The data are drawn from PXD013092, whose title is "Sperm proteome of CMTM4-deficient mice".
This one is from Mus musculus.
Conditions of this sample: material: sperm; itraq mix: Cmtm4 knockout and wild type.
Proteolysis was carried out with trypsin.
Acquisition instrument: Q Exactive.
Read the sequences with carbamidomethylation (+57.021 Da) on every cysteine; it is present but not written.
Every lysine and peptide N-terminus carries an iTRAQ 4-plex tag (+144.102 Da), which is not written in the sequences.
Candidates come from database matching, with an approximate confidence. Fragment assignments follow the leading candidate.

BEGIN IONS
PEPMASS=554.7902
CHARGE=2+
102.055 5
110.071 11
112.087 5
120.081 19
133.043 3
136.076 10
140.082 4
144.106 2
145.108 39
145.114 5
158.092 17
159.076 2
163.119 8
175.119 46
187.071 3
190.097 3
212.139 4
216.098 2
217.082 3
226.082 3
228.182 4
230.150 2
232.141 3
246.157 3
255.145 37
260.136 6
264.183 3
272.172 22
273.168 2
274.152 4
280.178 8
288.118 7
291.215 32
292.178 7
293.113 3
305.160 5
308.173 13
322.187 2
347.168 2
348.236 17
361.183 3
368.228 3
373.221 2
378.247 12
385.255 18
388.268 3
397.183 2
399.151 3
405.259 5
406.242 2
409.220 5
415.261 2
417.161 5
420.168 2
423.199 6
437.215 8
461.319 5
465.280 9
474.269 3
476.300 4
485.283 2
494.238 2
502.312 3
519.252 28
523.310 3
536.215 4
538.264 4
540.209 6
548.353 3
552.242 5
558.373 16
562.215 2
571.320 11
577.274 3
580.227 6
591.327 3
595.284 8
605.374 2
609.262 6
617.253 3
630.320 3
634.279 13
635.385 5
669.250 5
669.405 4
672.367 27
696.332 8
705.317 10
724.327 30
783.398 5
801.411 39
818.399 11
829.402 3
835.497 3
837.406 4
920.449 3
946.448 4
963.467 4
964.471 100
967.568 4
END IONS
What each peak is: 175.119 -> y1+ +R | 272.172 -> y2+ +P | 385.255 -> y3+ +I | 571.320 -> y5+ +GE | 672.367 -> y6+ +T | 801.411 -> y7+ +E | 308.173 -> b1+ +Y | 437.215 -> b2+ +E | 538.264 -> b3+ +T | 595.284 -> b4+ +G | 724.327 -> b5+ +E | 837.406 -> b6+ +I | 158.092 -> y1-NH3+ | 255.145 -> y2-NH3+ | 368.228 -> y3-NH3+ | 783.398 -> y7-H2O+ | 577.274 -> b4-H2O+ | 280.178 -> a1+ | 409.220 -> a2+ | 696.332 -> a5+ | 288.118 -> internal-ETG | 417.161 -> internal-ETGE | 102.055 -> imm. E | 112.087 -> imm. R-NH3 | 136.076 -> imm. Y | 145.108 -> whole tag
Peptide: YETGEIPR
Certainty: near certain, 99%
PTMs: only the fixed ones
Molecular formula: C46[13C]3H77N12[15N]O16
Calculated mass: 1107.5682 Da
Precursor error: -2.1 ppm
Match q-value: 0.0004
Organism: Mus musculus
Measured neutral mass: 1107.566 Da
Cleavage: one end was not made by the enzyme